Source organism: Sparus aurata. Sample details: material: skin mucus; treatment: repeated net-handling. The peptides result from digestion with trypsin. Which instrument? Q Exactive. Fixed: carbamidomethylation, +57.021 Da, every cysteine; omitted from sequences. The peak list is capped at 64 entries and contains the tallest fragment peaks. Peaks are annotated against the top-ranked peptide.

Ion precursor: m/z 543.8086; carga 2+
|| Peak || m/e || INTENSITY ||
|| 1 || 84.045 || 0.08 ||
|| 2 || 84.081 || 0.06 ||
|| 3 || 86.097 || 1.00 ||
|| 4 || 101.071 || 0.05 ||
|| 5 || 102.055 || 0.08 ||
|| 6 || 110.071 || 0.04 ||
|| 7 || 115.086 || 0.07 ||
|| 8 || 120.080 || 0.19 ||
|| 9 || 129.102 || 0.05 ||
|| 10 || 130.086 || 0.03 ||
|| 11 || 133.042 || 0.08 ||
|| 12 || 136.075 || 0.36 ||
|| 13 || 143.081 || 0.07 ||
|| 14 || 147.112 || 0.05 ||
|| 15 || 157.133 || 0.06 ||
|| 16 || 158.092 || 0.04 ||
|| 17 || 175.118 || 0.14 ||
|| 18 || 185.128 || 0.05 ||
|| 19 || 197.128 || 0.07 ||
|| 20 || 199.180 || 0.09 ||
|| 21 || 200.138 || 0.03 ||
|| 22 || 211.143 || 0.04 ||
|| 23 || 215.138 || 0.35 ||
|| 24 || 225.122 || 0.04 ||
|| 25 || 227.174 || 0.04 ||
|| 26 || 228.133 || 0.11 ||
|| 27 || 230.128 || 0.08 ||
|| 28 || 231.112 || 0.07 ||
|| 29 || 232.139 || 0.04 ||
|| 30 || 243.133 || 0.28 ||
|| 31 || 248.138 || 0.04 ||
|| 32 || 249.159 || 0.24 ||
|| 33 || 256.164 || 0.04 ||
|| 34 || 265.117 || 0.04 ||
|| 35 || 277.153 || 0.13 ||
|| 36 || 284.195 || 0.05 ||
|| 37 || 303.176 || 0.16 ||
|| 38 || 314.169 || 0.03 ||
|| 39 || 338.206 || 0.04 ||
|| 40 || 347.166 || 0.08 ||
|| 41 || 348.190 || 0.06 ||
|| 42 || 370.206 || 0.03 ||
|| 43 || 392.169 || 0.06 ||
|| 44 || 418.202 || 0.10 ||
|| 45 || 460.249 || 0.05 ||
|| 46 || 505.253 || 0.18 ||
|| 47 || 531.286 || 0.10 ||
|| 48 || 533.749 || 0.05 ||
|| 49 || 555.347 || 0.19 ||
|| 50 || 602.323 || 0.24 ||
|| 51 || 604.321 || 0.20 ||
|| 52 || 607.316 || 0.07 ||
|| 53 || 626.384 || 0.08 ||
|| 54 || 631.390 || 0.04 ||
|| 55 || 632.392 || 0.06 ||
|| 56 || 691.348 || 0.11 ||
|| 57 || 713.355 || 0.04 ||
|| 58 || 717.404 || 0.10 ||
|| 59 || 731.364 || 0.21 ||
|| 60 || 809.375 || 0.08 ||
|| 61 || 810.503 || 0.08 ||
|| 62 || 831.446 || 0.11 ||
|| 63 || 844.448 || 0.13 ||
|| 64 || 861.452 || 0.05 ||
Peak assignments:
  175.118 y1+ +R
  232.139 y2+ +G
  392.169 y3+ +C
  505.253 y4+ +L
  604.321 y5+ +V
  717.404 y6+ +L
  831.446 y7+ +N
  143.081 b2+ +AA
  256.164 b3+ +L
  370.206 b4+ +N
  158.092 y1-NH3+
  115.086 a2+
  86.097 imm(L/I)
  133.042 imm(C(cam))
Best candidate: AALNLVLCGR
Probability: 99%
Chemical formula: C46H83N15O13S
Explained intensity: 31%
Bonds covered: 8 of 9
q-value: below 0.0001
Probably mixed in: ELLEALDAGR, charge 2, m/z 543.79; its peaks: b2+ 243.133, y3+ 303.176, y4+ 418.202, y5+ 531.286, y6+ 602.323, y7+ 731.364, y8+ 844.448